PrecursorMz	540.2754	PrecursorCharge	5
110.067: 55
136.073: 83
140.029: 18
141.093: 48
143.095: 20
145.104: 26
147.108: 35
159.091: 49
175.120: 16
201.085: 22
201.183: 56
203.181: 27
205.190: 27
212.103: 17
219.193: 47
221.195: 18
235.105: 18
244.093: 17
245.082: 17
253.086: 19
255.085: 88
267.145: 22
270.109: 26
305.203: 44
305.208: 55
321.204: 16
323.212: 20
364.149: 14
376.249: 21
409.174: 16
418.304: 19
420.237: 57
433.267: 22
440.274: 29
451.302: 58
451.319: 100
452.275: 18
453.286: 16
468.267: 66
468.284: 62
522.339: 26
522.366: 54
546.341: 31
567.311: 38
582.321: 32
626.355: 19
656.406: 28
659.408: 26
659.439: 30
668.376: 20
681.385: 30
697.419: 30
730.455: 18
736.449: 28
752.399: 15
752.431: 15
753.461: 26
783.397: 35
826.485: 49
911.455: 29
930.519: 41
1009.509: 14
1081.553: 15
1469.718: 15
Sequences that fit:
1. (itraq8)-YAEDQVAFFNDYAEAHAK(itraq8)	99%
Formula: C109[13C]14H177N29[15N]2O37
Theoretical neutral mass: 2696.3332 Da
Precursor mass error: +2.7 ppm
Cleavages seen: 10 of 17
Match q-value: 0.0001
Measured neutral mass: 2696.341 Da
Peak labels: y(1) 451.319, y(2) 522.366, y(3) 659.408, y(4) 730.455, y(6) 930.519, y(10) 1469.718, b(1) 468.284, b(4) 783.397, b(5) 911.455, b(7) 1081.553, a(1) 440.274

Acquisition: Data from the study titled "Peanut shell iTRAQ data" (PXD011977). The sample is from Arachis hypogaea. Sample conditions: run type: fraction series; material: shell; extract: high-pH reversed-phase peptide fraction; itraq channels: mixed treatment conditions. Peptides were generated by digestion with trypsin. Acquisition was done on TripleTOF 5600.